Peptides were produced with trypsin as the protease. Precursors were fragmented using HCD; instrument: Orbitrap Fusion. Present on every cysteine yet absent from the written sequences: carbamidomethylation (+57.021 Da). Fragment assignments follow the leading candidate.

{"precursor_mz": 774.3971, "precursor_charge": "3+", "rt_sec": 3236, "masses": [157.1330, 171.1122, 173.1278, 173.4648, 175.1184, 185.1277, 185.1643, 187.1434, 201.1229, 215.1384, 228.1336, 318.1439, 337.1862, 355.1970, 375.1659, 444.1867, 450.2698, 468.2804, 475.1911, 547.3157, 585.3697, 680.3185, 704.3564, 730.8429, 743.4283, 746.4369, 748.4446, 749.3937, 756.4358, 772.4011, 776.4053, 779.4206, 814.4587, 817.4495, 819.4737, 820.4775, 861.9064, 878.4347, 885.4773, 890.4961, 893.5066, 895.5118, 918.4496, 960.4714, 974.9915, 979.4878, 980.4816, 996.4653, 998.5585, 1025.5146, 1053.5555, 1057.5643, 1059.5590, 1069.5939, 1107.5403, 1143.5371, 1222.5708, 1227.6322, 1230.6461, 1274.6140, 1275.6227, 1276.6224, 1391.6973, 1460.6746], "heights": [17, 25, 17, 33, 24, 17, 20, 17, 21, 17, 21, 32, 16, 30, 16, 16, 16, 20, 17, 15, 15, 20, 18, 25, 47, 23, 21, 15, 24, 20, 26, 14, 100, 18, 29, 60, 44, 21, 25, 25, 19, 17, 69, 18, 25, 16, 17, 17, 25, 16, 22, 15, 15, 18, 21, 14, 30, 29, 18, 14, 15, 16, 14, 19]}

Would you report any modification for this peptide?
No.

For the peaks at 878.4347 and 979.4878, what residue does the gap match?
Here the gap is 101.0531, a match for threonine (T) with its residue mass of 101.0477.

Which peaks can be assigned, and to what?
{"175.1184": "y1 +R", "547.3157": "y5", "749.3937": "y7 +AM", "878.4347": "y8 +E", "979.4878": "y9 +T", "1107.5403": "y10 +Q", "1222.5708": "y11 +D", "680.3185": "y12++ +H", "1460.6746": "y13 +T", "730.8429": "y13++", "861.9064": "y15++ +YV", "918.4496": "y16++ +I", "974.9915": "y17++ +I", "1025.5146": "y18++ +T", "171.1122": "b2 +LG", "355.1970": "b4-H2O", "468.2804": "b5-H2O"}

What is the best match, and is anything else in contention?
LGTTIIYVTHDQTEAMTLGTR (confidence 0.99)

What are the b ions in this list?
b2.

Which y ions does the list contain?
y1, y5, y7, y8, y9, y10, y11, y12, y13, y15, y16, y17 and y18.